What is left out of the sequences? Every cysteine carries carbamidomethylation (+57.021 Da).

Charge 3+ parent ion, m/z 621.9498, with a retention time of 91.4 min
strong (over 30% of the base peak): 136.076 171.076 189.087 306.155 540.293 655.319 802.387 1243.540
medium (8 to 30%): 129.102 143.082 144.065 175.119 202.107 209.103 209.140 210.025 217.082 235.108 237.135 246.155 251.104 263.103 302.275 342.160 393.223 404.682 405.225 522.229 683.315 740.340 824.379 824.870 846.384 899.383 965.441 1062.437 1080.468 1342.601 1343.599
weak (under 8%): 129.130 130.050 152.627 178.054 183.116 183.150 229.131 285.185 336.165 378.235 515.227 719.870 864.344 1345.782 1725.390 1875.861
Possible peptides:
1. N[+0.9840]TPAHVYDYFDFFAR | 95%
Calculated mass: 1862.8264 Da; Matched intensity: 71%; Bond coverage: 12 of 14; Measured neutral mass: 1862.828 Da
Fragment assignments: imm(Y) = 136.076, y1 = 175.119, a2 = 189.087, AH internal = 209.103, HV-28 internal = 209.140, b2 = 217.082, y2-17 = 229.131, FD-28 internal = 235.108, HV internal = 237.135, y2 = 246.155, FD internal = 263.103, PAH internal = 306.155, y3 = 393.223, PAHV internal = 405.225, HVYD internal = 515.227, b5 = 522.229, y4 = 540.293, y5 = 655.319, PAHVYD internal = 683.315, y11(2+) = 740.340, y6 = 802.387, y13(2+) = 824.379, b8 = 899.383, y7 = 965.441, b9 = 1062.437, y8 = 1080.468, y9 = 1243.540, y10 = 1342.601, y10+i = 1343.599

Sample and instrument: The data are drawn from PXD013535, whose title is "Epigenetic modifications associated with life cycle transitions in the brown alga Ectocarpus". Sample origin: Ectocarpus siliculosus. The digestion used trypsin. Spectra were acquired by HCD fragmentation; the instrument was Q Exactive HF-X.